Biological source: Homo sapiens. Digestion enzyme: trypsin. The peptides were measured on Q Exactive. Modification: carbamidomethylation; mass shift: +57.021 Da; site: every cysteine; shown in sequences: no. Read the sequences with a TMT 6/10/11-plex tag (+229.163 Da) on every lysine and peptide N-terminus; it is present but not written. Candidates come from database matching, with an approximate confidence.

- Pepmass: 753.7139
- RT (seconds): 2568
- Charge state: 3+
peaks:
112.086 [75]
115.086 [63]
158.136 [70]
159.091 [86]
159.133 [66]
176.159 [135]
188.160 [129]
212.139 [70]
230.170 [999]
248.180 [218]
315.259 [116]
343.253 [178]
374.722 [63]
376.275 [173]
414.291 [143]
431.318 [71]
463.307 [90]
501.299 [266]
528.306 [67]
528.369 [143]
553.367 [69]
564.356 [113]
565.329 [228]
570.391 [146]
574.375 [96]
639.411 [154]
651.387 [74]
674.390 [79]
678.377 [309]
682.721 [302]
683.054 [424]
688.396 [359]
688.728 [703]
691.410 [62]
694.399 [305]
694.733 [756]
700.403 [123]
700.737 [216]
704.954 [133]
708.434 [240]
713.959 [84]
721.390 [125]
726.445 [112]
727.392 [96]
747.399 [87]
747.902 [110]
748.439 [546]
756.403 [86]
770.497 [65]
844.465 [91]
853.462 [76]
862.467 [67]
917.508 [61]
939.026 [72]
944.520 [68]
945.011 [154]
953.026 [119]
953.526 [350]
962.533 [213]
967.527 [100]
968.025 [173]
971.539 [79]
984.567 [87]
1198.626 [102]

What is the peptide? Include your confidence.
LARS[Phospho]S[Phospho]PEQPRPSTSK
Certainty: almost certain, 99%

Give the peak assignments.
cleaved tag at 230.170; y5 at 748.439; y10 2+ at 678.377; y7 2+ at 501.299; y8 2+ at 565.329; b1 at 343.253; y1 at 376.275; b4-H3PO4 at 639.411; b3 at 570.391; b2 at 414.291; a1 at 315.259; y3 at 564.356; y2 at 463.307; y7-NH3 at 984.567; R-NH3 immonium at 112.086; y4 at 651.387; b3-NH3 at 553.367; y5 2+ at 374.722